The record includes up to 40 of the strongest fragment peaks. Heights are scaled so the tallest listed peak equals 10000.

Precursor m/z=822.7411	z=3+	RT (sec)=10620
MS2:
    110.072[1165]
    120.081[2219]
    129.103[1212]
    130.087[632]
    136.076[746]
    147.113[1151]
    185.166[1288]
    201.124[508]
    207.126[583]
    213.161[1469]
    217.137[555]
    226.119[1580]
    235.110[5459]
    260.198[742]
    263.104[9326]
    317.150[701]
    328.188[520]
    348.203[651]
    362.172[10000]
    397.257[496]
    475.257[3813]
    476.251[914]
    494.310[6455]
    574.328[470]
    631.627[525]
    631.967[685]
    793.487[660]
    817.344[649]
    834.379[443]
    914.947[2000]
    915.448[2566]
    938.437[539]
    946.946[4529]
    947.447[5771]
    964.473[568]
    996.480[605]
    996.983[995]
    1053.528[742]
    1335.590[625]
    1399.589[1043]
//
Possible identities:
- DFVLVPQMSQHM[+15.9949]EDWIPHLK 0.70
- DFVLVPQM[+15.9949]SQHMEDWIPHLK 0.30
From protein: Bifunctional epoxide hydrolase 2 (EPHX2, P34913)
Protein's organism: Homo sapiens
Precursor neutral mass: 2465.201 Da
Interpreted peaks for the leading candidate: 110.072 = imm H | 120.081 = imm F | 129.103 = y(1)-H2O | 130.087 = y(1)-NH3 | 147.113 = y(1) | 185.166 = VL-CO internal | 213.161 = VL internal | 226.119 = PQ internal | 235.110 = a(2) | 260.198 = y(2) | 263.104 = b(2) | 348.203 = IPH internal | 362.172 = b(3) | 397.257 = y(3) | 475.257 = b(4) | 494.310 = y(4) | 574.328 = b(5) | 914.947 = y(15)-CH4SO^2 | 915.448 = y(15)-CH4SO^2 M+1 | 938.437 = y(15)-NH3^2 | 946.946 = y(15)^2 | 947.447 = y(15)^2 M+1 | 996.480 = y(16)^2 | 996.983 = y(16)^2 M+1

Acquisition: Species: Homo sapiens. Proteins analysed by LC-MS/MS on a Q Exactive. Recorded for this sample: method: Q Exactive, LC-MS/MS. Digestion was done with trypsin. Fragmentation method: HCD.